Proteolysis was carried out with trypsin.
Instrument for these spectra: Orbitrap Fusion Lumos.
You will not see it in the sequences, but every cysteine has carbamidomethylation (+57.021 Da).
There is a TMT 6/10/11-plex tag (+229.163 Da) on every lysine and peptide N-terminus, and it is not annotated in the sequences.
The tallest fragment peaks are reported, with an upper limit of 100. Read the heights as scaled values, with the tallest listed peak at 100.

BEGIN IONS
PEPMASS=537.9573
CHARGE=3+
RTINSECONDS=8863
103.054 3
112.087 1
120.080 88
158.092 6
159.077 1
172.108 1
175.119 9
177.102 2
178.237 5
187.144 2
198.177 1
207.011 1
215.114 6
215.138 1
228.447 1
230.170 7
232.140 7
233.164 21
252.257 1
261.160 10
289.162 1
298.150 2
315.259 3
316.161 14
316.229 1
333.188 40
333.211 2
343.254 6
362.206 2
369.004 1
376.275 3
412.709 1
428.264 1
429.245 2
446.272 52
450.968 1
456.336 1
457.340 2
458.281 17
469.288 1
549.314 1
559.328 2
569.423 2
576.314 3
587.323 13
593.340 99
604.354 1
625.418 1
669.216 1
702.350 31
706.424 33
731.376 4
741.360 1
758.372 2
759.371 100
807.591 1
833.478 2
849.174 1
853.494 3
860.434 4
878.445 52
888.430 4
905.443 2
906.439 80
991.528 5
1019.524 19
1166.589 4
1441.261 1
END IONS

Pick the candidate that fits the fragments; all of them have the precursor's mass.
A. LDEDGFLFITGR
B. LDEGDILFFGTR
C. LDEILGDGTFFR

LDEDGFLFITGR, listed as A. Number of matched b and y ions: 15 for A, 7 for B and 4 for C.

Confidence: very high
Peak assignments: 175.119 y1, 232.140 y2, 333.188 y3, 446.272 y4, 593.340 y5, 706.424 y6, 853.494 y7, 343.254 b1, 458.281 b2, 587.323 b3, 702.350 b4, 759.371 b5, 906.439 b6, 1019.524 b7, 1166.589 b8, 158.092 y1-NH3, 215.114 y2-NH3, 316.161 y3-NH3, 428.264 y4-H2O, 429.245 y4-NH3, 576.314 y5-NH3, 741.360 b5-H2O, 888.430 b6-H2O, 315.259 a1, 559.328 a3, 731.376 a5, 878.445 a6, 991.528 a7, 159.077 int. TG, 187.144 int. IT-CO, 215.138 int. IT, 233.164 int. FL-CO, 261.160 int. FL, 362.206 int. FIT, 112.087 R-NH3 immonium, 120.080 F immonium, 230.170 tag ion